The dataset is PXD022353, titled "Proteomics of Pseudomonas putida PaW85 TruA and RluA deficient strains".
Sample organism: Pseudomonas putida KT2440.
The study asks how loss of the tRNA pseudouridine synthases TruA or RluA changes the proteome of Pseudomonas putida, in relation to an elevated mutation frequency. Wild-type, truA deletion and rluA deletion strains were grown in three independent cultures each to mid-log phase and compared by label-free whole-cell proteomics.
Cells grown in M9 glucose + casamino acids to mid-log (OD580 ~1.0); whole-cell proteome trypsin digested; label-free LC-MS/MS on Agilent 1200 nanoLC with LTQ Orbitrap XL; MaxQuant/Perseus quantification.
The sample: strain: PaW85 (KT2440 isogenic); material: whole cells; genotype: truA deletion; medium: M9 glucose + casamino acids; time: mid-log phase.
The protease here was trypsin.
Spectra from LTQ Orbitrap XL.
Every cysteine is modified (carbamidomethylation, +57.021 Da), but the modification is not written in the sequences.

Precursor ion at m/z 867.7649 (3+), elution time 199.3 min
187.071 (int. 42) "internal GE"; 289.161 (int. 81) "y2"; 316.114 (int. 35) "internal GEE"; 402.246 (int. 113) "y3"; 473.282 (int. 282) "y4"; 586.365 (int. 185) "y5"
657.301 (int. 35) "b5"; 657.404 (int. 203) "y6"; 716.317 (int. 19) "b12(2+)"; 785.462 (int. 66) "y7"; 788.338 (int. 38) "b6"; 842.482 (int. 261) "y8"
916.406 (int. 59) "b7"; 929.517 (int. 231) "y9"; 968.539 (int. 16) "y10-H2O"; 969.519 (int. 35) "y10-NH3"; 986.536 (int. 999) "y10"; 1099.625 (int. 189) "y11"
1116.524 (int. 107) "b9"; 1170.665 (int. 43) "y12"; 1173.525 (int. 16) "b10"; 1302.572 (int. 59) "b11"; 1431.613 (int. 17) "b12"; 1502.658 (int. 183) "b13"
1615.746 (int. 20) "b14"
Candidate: KMSFYMQSLGEEAIGSGQALALNR 99%
PTMs: none
Theoretical neutral mass: 2600.2727 Da
Mass error: +0.1 ppm
Intensity explained: 100%
Cleavages seen: 17 of 23
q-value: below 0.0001